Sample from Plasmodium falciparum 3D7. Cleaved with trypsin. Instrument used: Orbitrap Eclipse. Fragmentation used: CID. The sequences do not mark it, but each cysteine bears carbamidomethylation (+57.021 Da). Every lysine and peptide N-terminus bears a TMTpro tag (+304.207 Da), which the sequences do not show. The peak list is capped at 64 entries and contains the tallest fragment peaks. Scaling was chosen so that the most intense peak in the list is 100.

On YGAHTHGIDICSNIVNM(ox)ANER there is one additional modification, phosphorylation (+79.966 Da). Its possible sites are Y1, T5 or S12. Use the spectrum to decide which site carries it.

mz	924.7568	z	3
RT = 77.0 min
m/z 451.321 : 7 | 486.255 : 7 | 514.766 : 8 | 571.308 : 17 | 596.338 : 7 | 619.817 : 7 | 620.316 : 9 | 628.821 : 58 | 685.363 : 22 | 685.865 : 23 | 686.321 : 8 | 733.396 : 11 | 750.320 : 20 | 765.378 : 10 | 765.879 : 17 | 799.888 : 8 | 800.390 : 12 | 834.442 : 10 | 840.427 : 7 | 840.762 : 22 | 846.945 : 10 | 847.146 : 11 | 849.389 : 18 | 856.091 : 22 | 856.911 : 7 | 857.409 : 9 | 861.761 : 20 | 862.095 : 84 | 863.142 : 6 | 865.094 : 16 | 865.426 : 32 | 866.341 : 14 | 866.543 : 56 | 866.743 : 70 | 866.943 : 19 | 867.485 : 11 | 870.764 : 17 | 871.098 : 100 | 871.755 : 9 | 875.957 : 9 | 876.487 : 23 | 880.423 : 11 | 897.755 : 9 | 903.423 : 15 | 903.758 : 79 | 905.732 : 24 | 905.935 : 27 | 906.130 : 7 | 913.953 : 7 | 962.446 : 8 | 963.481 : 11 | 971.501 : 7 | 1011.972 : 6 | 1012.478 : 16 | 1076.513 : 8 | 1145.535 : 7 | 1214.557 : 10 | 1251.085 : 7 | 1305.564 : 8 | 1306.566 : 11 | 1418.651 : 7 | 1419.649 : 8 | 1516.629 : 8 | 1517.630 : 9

The site that agrees with b8^2 at 571.308, b9^2 at 628.821 and b10^2 at 685.363 is S12 and not T5. b8^2 at 571.308, b9^2 at 628.821 and b10^2 at 685.363: consistent with S12, not with Y1. The modified residue is S12: YGAHTHGIDICS(ph)NIVNM(ox)ANER.

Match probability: 99%
Fragment assignments: 486.255 -> b6^2; 514.766 -> b7^2; 571.308 -> b8^2; 596.338 -> b3; 619.817 -> b9-H2O^2; 620.316 -> b9-H2O^2+i; 628.821 -> b9^2; 685.363 -> b10^2; 685.865 -> b10^2+i; 686.321 -> y6-CH4SO; 733.396 -> b4; 750.320 -> y6; 765.378 -> b11^2; 765.879 -> b11^2+i; 799.888 -> b12-H3PO4^2; 800.390 -> b12-H3PO4^2+i; 834.442 -> b5; 849.389 -> y7; 856.911 -> b13-H3PO4^2; 857.409 -> b13-H3PO4^2+i; 903.423 -> parent-CH4SO^3; 962.446 -> b14^2; 971.501 -> b6; 1011.972 -> b15^2; 1076.513 -> y9; 1145.535 -> y10-H3PO4; 1305.564 -> y11-H3PO4; 1306.566 -> y11-H3PO4+i; 1418.651 -> y12-H3PO4; 1419.649 -> y12-H3PO4+i; 1516.629 -> y12; 1517.630 -> y12+i